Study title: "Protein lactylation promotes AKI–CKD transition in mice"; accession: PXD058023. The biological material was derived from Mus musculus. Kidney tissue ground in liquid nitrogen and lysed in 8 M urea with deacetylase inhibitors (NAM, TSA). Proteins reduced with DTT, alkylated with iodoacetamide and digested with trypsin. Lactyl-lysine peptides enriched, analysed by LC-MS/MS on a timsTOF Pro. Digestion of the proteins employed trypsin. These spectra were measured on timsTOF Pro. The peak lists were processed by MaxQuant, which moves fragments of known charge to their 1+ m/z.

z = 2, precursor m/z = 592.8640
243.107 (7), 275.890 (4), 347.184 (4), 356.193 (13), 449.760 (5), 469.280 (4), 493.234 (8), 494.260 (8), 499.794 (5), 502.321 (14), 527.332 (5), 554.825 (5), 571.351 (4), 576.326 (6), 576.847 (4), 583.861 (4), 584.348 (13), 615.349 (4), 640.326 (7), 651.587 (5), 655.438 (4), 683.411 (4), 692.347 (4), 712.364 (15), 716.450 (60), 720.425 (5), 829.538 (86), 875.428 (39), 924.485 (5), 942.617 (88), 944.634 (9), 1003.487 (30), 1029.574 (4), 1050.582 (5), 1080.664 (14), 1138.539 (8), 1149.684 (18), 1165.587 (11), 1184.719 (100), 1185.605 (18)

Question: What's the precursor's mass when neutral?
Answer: Take the m/z, subtract 1.00728, multiply what remains by 2, and you get 1183.713 Da.

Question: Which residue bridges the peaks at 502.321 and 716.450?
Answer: The two peaks differ by 214.129; this matches lysine (K) with hydroxyisobutyrylation, residue mass 214.132.

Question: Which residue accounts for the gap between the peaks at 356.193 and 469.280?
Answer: The match is leucine or isoleucine (L/I): gap 113.087, residue mass 113.084.

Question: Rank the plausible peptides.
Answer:
1. NQILK[+86.0368]LEIK [fairly high, 85%]

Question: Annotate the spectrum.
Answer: 502.321 -> y4, 716.450 -> y5 +K[+86.0368], 829.538 -> y6 +L, 942.617 -> y7 +I, 243.107 -> b2 +NQ, 356.193 -> b3 +I, 469.280 -> b4 +L, 683.411 -> b5 +K[+86.0368], 527.332 -> y8-NH3 2+, 583.861 -> p-H2O 2+, 584.348 -> p-NH3 2+, 1184.719 -> p

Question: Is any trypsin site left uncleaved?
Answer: No missed cleavages.

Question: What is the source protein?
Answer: ATP synthase peripheral stalk subunit OSCP, mitochondrial (Atp5po, Q9DB20), residues 168 to 176 (not unique: other genes encoding it, 1).

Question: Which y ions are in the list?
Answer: y4, y5, y6 and y7.